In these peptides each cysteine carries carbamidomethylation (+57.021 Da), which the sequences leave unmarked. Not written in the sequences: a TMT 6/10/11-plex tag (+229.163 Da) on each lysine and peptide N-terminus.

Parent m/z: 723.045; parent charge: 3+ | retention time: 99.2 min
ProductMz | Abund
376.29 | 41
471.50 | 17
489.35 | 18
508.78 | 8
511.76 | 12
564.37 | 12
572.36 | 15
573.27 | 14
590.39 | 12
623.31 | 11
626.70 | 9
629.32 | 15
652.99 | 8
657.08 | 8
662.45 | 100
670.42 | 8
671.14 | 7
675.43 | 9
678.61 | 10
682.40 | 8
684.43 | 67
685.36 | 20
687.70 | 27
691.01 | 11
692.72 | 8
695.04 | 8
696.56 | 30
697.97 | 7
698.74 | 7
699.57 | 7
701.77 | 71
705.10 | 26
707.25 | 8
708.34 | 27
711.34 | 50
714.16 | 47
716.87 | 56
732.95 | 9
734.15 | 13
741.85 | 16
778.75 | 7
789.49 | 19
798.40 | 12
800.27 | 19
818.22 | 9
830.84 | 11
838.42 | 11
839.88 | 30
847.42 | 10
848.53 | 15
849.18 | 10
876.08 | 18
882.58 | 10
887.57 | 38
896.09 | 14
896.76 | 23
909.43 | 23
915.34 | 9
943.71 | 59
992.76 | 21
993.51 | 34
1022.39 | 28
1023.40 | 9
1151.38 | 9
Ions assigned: {"376.29": "y1", "489.35": "y2", "572.36": "y3", "800.27": "y5", "915.34": "y6", "508.78": "y7^2", "838.42": "b5", "909.43": "b6", "1022.39": "b7", "511.76": "b7^2", "1151.38": "b8", "626.70": "b9^2", "684.43": "b10^2", "741.85": "b11^2", "798.40": "b12^2", "839.88": "b13^2", "896.76": "b14^2", "675.43": "b10-H2O^2", "732.95": "b11-H2O^2", "789.49": "b12-H2O^2", "887.57": "b14-H2O^2", "830.84": "y13^2 or b13-H2O^2", "1023.40": "b7 iso1"}
Best hit: NYTDDAIETDDLT[-18.0106]IK
Confidence: likely
Other possibilities: NYTDDAIETDD[-18.0106]LTIK [long shot]
Positional isomers that this scan does not fully resolve.
Neutral mass: 2166.113 Da

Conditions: The sample comes from Mus musculus. Enzyme used for proteolysis: trypsin. Method used for fragmentation: CID. The fragment scans are low resolution (about ±0.5 m/z).